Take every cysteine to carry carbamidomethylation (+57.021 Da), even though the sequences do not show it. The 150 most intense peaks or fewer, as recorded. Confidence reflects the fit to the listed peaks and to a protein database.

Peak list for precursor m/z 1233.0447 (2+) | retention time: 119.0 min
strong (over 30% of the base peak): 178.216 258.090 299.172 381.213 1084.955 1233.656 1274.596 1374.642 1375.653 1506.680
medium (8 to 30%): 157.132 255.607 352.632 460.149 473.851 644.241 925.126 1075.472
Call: AINPCSDTTMTAEEFTDTVFSK (0.60); or anything else (0.40)
Measured neutral mass: 2464.075 Da
Peak annotations:
157.132,a2
299.172,b3
381.213,y3
460.149,internal PCSD
1374.642,y12
1375.653,y12 iso1

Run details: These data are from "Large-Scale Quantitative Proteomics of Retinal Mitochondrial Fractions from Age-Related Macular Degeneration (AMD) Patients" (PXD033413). The sample under study is from Homo sapiens. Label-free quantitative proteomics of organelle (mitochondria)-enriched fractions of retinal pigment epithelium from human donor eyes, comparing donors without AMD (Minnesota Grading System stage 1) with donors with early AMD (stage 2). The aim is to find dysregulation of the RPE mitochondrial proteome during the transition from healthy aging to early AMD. The sample: material: retinal pigment epithelium, organelle-enriched fraction; clinical group: early AMD (Minnesota Grading System stage 2). Proteins were cut into peptides with trypsin. The instrument was Orbitrap Fusion Lumos.